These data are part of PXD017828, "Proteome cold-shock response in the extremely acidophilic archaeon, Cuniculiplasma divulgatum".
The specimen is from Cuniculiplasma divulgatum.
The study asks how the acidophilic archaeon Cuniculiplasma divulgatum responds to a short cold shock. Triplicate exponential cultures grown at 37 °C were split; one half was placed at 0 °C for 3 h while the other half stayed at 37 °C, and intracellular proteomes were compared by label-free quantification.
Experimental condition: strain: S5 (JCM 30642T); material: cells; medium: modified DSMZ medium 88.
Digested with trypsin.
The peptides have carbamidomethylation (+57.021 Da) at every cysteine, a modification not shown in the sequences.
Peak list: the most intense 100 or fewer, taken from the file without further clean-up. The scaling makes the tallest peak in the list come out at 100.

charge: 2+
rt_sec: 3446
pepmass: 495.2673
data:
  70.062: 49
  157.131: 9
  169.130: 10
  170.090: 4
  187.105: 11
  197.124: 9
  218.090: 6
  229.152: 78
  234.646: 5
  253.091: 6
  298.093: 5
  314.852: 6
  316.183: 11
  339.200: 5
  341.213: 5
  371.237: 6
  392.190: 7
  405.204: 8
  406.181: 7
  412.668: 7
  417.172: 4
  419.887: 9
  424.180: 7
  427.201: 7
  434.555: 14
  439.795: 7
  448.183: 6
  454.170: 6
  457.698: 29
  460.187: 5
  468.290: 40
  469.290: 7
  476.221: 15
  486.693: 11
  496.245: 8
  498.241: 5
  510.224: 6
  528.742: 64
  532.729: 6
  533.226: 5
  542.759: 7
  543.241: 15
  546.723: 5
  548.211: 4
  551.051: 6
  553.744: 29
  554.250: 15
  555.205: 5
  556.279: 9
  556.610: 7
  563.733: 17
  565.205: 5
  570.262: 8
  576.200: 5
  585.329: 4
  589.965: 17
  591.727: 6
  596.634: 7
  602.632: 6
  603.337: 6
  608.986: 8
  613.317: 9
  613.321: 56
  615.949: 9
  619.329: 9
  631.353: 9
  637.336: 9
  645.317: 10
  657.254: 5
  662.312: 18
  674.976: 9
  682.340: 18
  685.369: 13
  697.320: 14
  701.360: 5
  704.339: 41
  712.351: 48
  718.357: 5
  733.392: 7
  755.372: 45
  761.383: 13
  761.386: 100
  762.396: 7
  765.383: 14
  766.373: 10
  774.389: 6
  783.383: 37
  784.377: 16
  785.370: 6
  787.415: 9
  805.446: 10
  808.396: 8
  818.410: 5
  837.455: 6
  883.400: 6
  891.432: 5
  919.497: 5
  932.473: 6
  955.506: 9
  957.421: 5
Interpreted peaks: nothing assigned
First choice: none found
Observed mass: 988.520 Da